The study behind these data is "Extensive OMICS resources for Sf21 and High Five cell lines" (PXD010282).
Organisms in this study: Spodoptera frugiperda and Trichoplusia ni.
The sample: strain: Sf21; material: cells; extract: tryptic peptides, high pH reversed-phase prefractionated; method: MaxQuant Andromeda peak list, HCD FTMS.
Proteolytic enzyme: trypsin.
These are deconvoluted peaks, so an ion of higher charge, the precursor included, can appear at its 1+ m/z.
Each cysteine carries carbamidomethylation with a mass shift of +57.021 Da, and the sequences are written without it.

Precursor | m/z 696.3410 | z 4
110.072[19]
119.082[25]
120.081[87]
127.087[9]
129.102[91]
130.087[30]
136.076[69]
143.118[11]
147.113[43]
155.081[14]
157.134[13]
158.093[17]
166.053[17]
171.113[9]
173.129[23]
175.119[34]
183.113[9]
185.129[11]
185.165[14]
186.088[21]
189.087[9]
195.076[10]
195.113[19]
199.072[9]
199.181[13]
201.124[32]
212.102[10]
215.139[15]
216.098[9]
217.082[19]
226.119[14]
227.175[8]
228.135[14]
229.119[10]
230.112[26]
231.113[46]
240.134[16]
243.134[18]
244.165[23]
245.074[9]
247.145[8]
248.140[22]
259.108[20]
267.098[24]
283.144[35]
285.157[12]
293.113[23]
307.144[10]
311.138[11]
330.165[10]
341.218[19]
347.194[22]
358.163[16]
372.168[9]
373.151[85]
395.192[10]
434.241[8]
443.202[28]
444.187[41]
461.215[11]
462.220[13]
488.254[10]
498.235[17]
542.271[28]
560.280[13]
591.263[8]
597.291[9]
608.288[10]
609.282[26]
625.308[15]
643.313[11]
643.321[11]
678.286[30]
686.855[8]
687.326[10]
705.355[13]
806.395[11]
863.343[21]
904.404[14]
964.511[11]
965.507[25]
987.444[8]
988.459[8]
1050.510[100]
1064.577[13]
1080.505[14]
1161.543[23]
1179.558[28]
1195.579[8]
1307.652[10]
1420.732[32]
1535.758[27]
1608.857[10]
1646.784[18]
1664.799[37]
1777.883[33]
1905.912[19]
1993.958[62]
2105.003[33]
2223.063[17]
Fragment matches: 147.11 (y1 +K), 347.19 (y3 +AE), 462.22 (y4 +D), 591.26 (y5 +E), 806.40 (y7 +KS), 1050.51 (y9 +PF), 1179.56 (y10 +E), 1307.65 (y11 +K), 1420.73 (y12 +L), 1535.76 (y13 +D), 1664.80 (y14 +E), 1777.88 (y15 +L), 1993.96 (y17 +SE), 2223.06 (y19 +TQ), 461.22 (b4), 560.28 (b5 +V), 129.10 (y1-H2O), 130.09 (y1-NH3), 330.17 (y3-NH3), 1161.54 (y10-H2O), 1646.78 (y14-H2O), 2105.00 (y18-NH3), 259.11 (b2-NH3), 372.17 (b3-H2O), 373.15 (b3-NH3), 443.20 (b4-H2O), 444.19 (b4-NH3), 542.27 (b5-H2O), 643.32 (b6-H2O), 987.44 (b9-H2O), 248.14 (a2), 143.12 (int(AV-CO)), 158.09 (int(NA-CO)), 171.11 (int(AV)), 173.13 (int(VT-CO)), 183.11 (int(VT-H2O)), 186.09 (int(NA)), 189.09 (int(SE-CO)), 199.07 (int(SE-H2O)), 201.12 (int(VT)), 212.10 (int(TQ-H2O)), 215.14 (int(EL-CO)), 216.10 (int(QS)), 217.08 (int(SE)), 229.12 (int(DL)), 230.11 (int(TQ)), 243.13 (int(EL)), 285.16 (int(NAV)), 358.16 (int(LED)), 120.08 (immonium F)
Proposed sequence: QFNAVTQSELEDLKEPFKSEDAEK
ID confidence: 99%
Not ruled out: none
Modified residues: none; Formula: C121H188N30O45; Calculated mass: 2781.3345 Da; Mass error: +0.1 ppm; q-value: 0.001; Precursor neutral mass: 2781.335 Da